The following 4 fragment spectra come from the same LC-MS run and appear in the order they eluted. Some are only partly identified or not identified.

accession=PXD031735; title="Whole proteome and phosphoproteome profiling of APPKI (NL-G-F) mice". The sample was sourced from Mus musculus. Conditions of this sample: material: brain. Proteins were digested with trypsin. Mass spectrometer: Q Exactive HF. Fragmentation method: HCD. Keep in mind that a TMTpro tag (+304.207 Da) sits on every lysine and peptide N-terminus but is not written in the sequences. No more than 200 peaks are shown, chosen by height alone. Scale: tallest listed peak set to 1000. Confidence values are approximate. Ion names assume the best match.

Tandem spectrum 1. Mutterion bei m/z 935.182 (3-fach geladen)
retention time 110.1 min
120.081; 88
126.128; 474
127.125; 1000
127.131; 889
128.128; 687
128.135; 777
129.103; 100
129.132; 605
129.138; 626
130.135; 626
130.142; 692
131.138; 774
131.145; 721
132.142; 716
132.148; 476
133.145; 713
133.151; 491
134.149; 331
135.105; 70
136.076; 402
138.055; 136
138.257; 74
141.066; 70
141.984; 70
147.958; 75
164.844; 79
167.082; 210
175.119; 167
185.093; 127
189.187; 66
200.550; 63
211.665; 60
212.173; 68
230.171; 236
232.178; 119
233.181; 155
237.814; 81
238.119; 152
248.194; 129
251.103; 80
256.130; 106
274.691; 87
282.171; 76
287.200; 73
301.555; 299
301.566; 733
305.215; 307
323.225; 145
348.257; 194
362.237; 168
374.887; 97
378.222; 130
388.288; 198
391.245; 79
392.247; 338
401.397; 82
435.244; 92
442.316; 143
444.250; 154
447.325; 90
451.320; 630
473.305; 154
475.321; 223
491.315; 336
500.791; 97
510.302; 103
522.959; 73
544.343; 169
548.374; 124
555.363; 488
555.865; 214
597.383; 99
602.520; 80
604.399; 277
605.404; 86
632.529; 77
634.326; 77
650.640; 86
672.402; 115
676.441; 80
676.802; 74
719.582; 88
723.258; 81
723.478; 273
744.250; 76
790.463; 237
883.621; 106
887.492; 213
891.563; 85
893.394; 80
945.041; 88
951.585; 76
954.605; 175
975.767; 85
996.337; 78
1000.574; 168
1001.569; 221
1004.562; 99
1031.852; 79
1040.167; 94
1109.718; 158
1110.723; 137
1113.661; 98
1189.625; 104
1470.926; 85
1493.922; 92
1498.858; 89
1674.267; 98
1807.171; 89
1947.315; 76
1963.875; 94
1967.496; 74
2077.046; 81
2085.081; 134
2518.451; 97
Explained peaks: 451.320 y1+, 883.621 y2+, 442.316 y2++, 1109.718 y4+, 555.363 y4++, 362.237 b1+, 475.321 b2+, 1493.922 y8-H3PO4+, 544.343 b3-H3PO4+, 672.402 b4-H3PO4+, 887.492 b6-H3PO4+, 1000.574 b7-H3PO4+, 1113.661 b8-H3PO4+, 447.325 a2+, 305.215 whole tag, 126.128 tag reporter, 127.125 tag reporter, 127.131 tag reporter, 128.128 tag reporter, 128.135 tag reporter, 129.132 tag reporter, 129.138 tag reporter, 130.135 tag reporter, 130.142 tag reporter, 131.138 tag reporter, 131.145 tag reporter, 132.142 tag reporter, 132.148 tag reporter, 133.145 tag reporter, 133.151 tag reporter, 134.149 tag reporter, 555.865 y4++ iso1, 1001.569 b7-H3PO4+ iso1, 1110.723 y4+ iso1
Peptide call: GIS(ph)QTNLITTVT(ph)PEKK isolated at M+1
Est. probability: 0.35
Lower-ranked matches: GISQT(ph)NLITTVT(ph)PEKK isolated at M+1 - 0.15; GIS(ph)QTNLITT(ph)VTPEKK isolated at M+1 - 0.15; GIS(ph)QTNLIT(ph)TVTPEKK isolated at M+1 - 0.10
Localization is not certain.

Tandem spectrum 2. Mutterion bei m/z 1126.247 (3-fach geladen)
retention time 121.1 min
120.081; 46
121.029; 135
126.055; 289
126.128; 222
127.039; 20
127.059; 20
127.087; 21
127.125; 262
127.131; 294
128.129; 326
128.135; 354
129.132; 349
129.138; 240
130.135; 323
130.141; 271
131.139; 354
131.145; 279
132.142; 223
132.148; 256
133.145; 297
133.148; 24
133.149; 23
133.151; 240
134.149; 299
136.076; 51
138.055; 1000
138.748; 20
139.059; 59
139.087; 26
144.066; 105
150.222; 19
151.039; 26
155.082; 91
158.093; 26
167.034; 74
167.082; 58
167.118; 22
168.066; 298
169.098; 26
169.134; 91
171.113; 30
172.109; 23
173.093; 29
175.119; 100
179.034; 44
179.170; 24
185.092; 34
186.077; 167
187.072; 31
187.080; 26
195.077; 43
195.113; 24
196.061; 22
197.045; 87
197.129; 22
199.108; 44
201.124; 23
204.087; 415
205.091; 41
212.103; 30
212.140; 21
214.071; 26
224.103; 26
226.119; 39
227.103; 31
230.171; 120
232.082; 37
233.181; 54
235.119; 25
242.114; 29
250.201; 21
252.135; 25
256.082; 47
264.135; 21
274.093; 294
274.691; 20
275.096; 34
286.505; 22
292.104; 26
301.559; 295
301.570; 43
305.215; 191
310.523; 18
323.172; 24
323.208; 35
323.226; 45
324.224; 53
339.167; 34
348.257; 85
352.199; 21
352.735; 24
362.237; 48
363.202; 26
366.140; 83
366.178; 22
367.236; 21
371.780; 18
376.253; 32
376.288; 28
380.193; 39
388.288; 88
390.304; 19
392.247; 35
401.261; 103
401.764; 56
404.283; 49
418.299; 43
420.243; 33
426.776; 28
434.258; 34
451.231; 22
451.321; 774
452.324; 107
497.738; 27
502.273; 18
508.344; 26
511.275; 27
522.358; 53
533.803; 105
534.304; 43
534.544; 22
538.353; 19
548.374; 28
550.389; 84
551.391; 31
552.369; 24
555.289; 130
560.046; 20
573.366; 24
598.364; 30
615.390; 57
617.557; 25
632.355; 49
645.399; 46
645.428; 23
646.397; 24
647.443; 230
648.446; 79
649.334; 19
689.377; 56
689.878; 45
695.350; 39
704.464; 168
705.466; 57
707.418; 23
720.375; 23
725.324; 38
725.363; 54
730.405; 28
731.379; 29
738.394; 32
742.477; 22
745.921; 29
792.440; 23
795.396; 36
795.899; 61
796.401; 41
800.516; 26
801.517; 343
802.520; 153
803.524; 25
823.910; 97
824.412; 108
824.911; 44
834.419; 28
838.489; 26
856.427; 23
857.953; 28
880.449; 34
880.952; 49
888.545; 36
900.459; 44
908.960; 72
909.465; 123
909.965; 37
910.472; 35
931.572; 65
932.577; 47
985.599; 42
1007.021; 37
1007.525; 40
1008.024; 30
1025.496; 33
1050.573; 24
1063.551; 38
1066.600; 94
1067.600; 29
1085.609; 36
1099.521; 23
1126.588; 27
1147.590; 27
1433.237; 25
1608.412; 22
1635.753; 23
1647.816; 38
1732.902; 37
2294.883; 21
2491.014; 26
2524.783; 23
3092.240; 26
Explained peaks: 451.321 y1+, 550.389 y2+, 647.443 y3+, 324.224 y3++, 704.464 y4+, 352.735 y4++, 801.517 y5+, 401.261 y5++, 888.545 y6+, 985.599 y7+, 362.237 b1+, 615.390 b3+, 598.364 b3-NH3+, 838.489 b6-H3PO4+, 1066.600 b8-H3PO4+, 533.803 b8-H3PO4++, 795.396 b13-H3PO4++, 823.910 b14-H3PO4++, 880.449 b15-H3PO4++, 908.960 b16-H3PO4++, 212.103 internal GGP, 224.103 internal GPS-H2O, 242.114 internal GPS, 252.135 internal PGP, 339.167 internal GPSP, 120.081 F immonium, 136.076 Y immonium, 305.215 whole tag, 126.128 tag reporter, 127.125 tag reporter, 127.131 tag reporter, 128.129 tag reporter, 128.135 tag reporter, 129.132 tag reporter, 129.138 tag reporter, 130.135 tag reporter, 130.141 tag reporter, 131.139 tag reporter, 131.145 tag reporter, 132.142 tag reporter, 132.148 tag reporter, 133.145 tag reporter, 133.148 tag reporter, 133.149 tag reporter, 133.151 tag reporter, 134.149 tag reporter, 401.764 y5++ iso1, 452.324 y1+ iso1, 534.304 b8-H3PO4++ iso1, 551.391 y2+ iso1, 648.446 y3+ iso1, 705.466 y4+ iso1, 795.899 b13-H3PO4++ iso1, 796.401 b13-H3PO4++ iso2, 802.520 y5+ iso1, 803.524 y5+ iso2, 824.412 b14-H3PO4++ iso1, 824.911 b14-H3PO4++ iso2, 880.952 b15-H3PO4++ iso1, 909.465 b16-H3PO4++ iso1, 909.965 b16-H3PO4++ iso2, 910.472 b16-H3PO4++ iso3, 1067.600 b8-H3PO4+ iso1
Peptide call: GPRPGS(ph)LDYSSGEGLGLTFGGPSPGPVK isolated at M+2
Est. probability: 0.90

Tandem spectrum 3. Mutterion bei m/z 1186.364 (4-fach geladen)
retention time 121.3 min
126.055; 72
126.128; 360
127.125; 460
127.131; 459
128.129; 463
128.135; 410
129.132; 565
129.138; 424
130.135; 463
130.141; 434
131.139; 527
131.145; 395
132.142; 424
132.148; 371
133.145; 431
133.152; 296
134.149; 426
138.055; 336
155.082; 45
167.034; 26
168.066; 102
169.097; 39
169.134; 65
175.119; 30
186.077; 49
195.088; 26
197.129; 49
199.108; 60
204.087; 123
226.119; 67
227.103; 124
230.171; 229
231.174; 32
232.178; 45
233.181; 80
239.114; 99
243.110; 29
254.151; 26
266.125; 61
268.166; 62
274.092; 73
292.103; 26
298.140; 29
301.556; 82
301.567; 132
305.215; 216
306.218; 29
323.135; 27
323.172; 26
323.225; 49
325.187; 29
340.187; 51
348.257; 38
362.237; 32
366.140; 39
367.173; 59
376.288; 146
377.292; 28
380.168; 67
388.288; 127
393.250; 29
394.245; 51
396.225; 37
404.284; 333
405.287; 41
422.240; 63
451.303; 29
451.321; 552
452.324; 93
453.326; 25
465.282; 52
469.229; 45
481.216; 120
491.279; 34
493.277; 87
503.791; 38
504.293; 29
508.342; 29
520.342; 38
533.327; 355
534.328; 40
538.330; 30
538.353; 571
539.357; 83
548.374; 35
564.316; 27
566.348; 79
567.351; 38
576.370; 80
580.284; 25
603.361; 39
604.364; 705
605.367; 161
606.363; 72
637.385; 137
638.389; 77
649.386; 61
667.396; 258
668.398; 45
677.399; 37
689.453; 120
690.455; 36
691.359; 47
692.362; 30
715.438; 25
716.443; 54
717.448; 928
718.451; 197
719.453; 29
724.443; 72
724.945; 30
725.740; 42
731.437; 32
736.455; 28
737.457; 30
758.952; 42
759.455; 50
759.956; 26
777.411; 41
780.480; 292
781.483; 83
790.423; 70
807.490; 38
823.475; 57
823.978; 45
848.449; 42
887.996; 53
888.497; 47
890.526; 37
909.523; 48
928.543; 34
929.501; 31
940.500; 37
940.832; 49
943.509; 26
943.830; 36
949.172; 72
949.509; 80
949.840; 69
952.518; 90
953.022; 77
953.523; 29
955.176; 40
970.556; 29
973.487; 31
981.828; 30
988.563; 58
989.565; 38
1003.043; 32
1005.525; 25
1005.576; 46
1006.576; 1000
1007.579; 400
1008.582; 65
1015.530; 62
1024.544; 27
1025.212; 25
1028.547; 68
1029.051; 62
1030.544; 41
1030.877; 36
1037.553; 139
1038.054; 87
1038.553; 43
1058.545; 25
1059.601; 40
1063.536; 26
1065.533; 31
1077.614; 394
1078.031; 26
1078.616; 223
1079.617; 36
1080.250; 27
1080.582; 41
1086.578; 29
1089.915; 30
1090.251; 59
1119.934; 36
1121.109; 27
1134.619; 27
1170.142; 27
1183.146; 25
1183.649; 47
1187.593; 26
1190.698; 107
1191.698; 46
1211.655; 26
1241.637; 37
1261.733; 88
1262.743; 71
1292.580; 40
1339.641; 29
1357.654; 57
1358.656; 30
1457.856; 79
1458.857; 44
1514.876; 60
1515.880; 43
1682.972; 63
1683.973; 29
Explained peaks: 451.321 y1+, 538.353 y2+, 667.396 y3+, 780.480 y4+, 909.523 y5+, 1006.576 y6+, 503.791 y6++, 1077.614 y7+, 1190.698 y8+, 1261.733 y9+, 1457.856 y11+, 1514.876 y12+, 1682.972 y14+, 404.284 b1+, 533.327 b2+, 604.364 b3+, 717.448 b4+, 928.543 b6+, 724.443 b8++, 520.342 y2-H2O+, 649.386 y3-H2O+, 988.563 y6-H2O+, 1059.601 y7-H2O+, 715.438 b8-H2O++, 758.952 b9-H3PO4++, 823.475 b10-H3PO4++, 887.996 b11-H3PO4++, 952.518 b12-H3PO4++, 1003.043 b13-H3PO4++, 376.288 a1+, 576.370 a3+, 689.453 a4+, 155.082 internal GP, 169.097 internal PA, 169.134 internal PV-CO, 197.129 internal PV, 199.108 internal PE-CO, 226.119 internal PAG, 227.103 internal PE, 239.114 internal TH, 243.110 internal QN, 254.151 internal GPV, 266.125 internal HQ, 268.166 internal PVA, 298.140 internal APE, 323.172 internal PAGP, 325.187 internal IPN, 340.187 internal PEL, 367.173 internal THQ, 380.168 internal HQN, 396.225 internal AIPN, 422.240 internal PAGPV, 469.229 internal PELE, 481.216 internal THQN, 493.277 internal PAGPVA, 731.437 internal PNSK, 305.215 whole tag, 126.128 tag reporter, 127.125 tag reporter, 127.131 tag reporter, 128.129 tag reporter, 128.135 tag reporter, 129.132 tag reporter, 129.138 tag reporter, 130.135 tag reporter, 130.141 tag reporter, 131.139 tag reporter, 131.145 tag reporter, 132.142 tag reporter, 132.148 tag reporter, 133.145 tag reporter, 133.152 tag reporter, 134.149 tag reporter, 306.218 whole tag iso1, 377.292 a1+ iso1, 405.287 b1+ iso1, 452.324 y1+ iso1, 453.326 y1+ iso2, 504.293 y6++ iso1, 534.328 b2+ iso1, 539.357 y2+ iso1, 605.367 b3+ iso1, 668.398 y3+ iso1, 690.455 a4+ iso1, 718.451 b4+ iso1, 719.453 b4+ iso2, 724.945 b8++ iso1, 759.455 b9-H3PO4++ iso1, 759.956 b9-H3PO4++ iso2, 781.483 y4+ iso1, 823.978 b10-H3PO4++ iso1, 888.497 b11-H3PO4++ iso1, 953.022 b12-H3PO4++ iso1, 953.523 b12-H3PO4++ iso2, 989.565 y6-H2O+ iso1, 1007.579 y6+ iso1, 1008.582 y6+ iso2, 1078.616 y7+ iso1, 1079.617 y7+ iso2, 1191.698 y8+ iso1, 1262.743 y9+ iso1, 1458.857 y11+ iso1, 1515.880 y12+ iso1, 1683.973 y14+ iso1
Peptide call: VEAIPNSKS(ph)EEETS(ph)PLVTHQNPAGPVAIAPELESK isolated at M+1
Est. probability: 0.55
Lower-ranked matches: VEAIPNSKS(ph)EEETSPLVT(ph)HQNPAGPVAIAPELESK isolated at M+1 - 0.20; VEAIPNS(ph)KSEEETS(ph)PLVTHQNPAGPVAIAPELESK isolated at M+1 - 0.15
Localization is not certain.

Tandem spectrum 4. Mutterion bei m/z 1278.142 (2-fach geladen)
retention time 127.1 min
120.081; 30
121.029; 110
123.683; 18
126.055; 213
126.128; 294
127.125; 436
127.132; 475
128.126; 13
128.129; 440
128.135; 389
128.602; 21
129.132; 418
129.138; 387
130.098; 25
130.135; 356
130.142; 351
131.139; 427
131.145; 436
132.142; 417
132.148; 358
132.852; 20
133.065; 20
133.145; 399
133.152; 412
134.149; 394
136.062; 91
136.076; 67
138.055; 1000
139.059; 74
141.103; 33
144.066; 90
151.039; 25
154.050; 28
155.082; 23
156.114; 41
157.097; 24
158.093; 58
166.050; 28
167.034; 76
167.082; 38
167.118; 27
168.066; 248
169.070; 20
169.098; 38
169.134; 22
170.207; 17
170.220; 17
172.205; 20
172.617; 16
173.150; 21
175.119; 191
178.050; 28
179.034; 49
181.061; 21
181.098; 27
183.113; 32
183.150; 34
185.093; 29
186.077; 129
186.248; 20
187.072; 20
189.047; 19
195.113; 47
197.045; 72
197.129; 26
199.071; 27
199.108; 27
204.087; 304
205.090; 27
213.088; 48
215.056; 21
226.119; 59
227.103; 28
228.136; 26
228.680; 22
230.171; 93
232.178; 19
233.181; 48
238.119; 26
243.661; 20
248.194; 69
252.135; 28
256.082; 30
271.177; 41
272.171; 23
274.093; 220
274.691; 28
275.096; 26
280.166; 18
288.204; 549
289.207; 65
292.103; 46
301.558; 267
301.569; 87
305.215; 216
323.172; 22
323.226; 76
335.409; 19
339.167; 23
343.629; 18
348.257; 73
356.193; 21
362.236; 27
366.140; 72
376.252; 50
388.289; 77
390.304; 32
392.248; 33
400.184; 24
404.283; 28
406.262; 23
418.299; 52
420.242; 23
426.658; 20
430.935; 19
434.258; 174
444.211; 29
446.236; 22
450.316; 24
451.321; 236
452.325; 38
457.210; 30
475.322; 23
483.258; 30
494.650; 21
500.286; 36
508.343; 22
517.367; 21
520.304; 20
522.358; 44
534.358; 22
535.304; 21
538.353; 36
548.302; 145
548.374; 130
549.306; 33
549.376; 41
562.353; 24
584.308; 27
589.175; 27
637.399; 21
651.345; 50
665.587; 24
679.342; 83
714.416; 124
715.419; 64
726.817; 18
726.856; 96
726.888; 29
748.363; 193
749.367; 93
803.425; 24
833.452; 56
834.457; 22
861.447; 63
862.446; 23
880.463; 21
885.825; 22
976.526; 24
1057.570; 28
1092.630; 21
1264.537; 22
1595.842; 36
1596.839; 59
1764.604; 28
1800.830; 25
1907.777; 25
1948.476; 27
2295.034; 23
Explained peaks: 175.119 y1+, 288.204 y2+, 500.286 y4+, 714.416 y6+, 1595.842 y14+, 434.258 b1+, 548.302 b2+, 679.342 b3+, 158.093 y1-NH3+, 271.177 y2-NH3+, 483.258 y4-NH3+, 584.308 y5-NH3+, 748.363 b4-H3PO4+, 861.447 b5-H3PO4+, 406.262 a1+, 520.304 a2+, 651.345 a3+, 356.193 internal NLQ, 444.211 internal NDLT, 305.215 whole tag, 126.128 tag reporter, 127.125 tag reporter, 127.132 tag reporter, 128.126 tag reporter, 128.129 tag reporter, 128.135 tag reporter, 129.132 tag reporter, 129.138 tag reporter, 130.135 tag reporter, 130.142 tag reporter, 131.139 tag reporter, 131.145 tag reporter, 132.142 tag reporter, 132.148 tag reporter, 133.145 tag reporter, 133.152 tag reporter, 134.149 tag reporter, 289.207 y2+ iso1, 549.306 b2+ iso1, 715.419 y6+ iso1, 749.367 b4-H3PO4+ iso1, 862.446 b5-H3PO4+ iso1, 1596.839 y14+ iso1
Peptide call: ENMS(ph)LPSNLQLNDLTPDLR isolated at M+1
Est. probability: 0.80